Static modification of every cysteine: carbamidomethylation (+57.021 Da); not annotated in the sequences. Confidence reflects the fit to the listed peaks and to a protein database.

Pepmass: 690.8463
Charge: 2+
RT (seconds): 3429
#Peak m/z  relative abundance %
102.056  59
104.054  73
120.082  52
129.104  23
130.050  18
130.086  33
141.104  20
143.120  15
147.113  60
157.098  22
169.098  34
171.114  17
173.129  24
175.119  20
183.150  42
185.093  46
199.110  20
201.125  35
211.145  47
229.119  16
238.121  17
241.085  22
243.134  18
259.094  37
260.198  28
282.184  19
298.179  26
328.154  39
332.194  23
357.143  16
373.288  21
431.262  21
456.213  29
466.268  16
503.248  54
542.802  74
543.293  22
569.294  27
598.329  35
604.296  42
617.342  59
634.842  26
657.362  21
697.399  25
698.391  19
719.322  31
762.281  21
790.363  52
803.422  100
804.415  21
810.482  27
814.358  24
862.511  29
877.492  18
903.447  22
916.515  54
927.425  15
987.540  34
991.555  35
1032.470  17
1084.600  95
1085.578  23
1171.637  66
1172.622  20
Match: [+27.9949]-TEMENEFVLIK 85%
Monoisotopic mass: 1379.6643 Da
Mass error: +10.0 ppm
Intensity explained: 24%
Bond coverage: 8 of 10
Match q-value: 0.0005
Measured neutral mass: 1379.678 Da
Residues the ladder does not order: N5-E6, F7-V8
Fragment annotation:
102.056	a1+
104.054	Imm-M
120.082	Imm-F
129.104	y1-H2O+
130.050	b1+
130.086	y1-NH3+
147.113	y1+
241.085	b2-H2O+
259.094	b2+
260.198	y2+
373.288	y3+
762.281	b6+
862.511	y7+
991.555	y8+

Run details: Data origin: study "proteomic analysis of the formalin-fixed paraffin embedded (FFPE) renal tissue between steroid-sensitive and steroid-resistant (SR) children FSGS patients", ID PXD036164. Biological source: Homo sapiens. Proteins were proteolysed with trypsin. Data were collected with HCD fragmentation on Q Exactive HF.